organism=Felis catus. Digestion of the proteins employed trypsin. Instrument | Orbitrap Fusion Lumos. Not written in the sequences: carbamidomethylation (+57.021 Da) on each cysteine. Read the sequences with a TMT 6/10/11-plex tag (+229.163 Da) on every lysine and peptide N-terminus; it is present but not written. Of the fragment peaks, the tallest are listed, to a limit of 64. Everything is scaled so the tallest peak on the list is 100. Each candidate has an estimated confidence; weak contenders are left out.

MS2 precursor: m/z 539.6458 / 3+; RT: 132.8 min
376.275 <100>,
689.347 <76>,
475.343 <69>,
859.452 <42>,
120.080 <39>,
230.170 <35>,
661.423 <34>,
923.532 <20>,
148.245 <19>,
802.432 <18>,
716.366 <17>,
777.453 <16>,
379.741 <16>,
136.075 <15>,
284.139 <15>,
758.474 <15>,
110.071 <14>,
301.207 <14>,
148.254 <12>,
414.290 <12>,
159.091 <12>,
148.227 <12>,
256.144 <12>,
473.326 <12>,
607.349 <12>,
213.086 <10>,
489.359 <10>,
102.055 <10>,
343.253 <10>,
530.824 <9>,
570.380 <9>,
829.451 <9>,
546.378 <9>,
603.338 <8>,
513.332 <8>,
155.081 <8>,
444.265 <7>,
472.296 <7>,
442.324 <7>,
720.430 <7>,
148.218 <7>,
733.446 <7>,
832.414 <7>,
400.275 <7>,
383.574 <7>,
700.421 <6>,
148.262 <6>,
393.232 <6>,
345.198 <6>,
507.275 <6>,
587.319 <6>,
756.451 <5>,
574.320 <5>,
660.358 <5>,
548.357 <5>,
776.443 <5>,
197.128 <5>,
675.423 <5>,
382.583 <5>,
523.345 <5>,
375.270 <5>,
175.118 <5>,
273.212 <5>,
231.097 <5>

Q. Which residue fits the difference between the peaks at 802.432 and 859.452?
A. The residue matching the gap of 57.020 is glycine (G), residue mass 57.021.

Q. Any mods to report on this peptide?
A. None.

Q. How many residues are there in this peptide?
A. Peptide length = 10 residues.

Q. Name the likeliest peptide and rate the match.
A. ALCDLGPWVK (prob. 99%)

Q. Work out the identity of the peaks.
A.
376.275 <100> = y1,
689.347 <76> = b4,
475.343 <69> = y2,
859.452 <42> = b6,
120.080 <39> = none,
230.170 <35> = cleaved tag,
661.423 <34> = y3,
923.532 <20> = none,
148.245 <19> = none,
802.432 <18> = b5,
716.366 <17> = none,
777.453 <16> = none,
379.741 <16> = y4++,
136.075 <15> = none,
284.139 <15> = PW internal,
758.474 <15> = y4,
110.071 <14> = none,
301.207 <14> = b1,
148.254 <12> = none,
414.290 <12> = b2,
159.091 <12> = W immonium,
148.227 <12> = none,
256.144 <12> = PW-CO internal,
473.326 <12> = none,
607.349 <12> = none,
213.086 <10> = none,
489.359 <10> = none,
102.055 <10> = none,
343.253 <10> = none,
530.824 <9> = none,
570.380 <9> = none,
829.451 <9> = none,
546.378 <9> = none,
603.338 <8> = none,
513.332 <8> = none,
155.081 <8> = GP internal,
444.265 <7> = none,
472.296 <7> = none,
442.324 <7> = none,
720.430 <7> = none,
148.218 <7> = none,
733.446 <7> = none,
832.414 <7> = none,
400.275 <7> = none,
383.574 <7> = none,
700.421 <6> = none,
148.262 <6> = none,
393.232 <6> = none,
345.198 <6> = none,
507.275 <6> = none,
587.319 <6> = none,
756.451 <5> = none,
574.320 <5> = b3,
660.358 <5> = none,
548.357 <5> = none,
776.443 <5> = none,
197.128 <5> = none,
675.423 <5> = none,
382.583 <5> = none,
523.345 <5> = none,
375.270 <5> = none,
175.118 <5> = none,
273.212 <5> = a1,
231.097 <5> = none

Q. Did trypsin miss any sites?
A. None.

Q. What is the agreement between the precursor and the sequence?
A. Against the calculated m/z of 539.6460, the error is -0.4 ppm.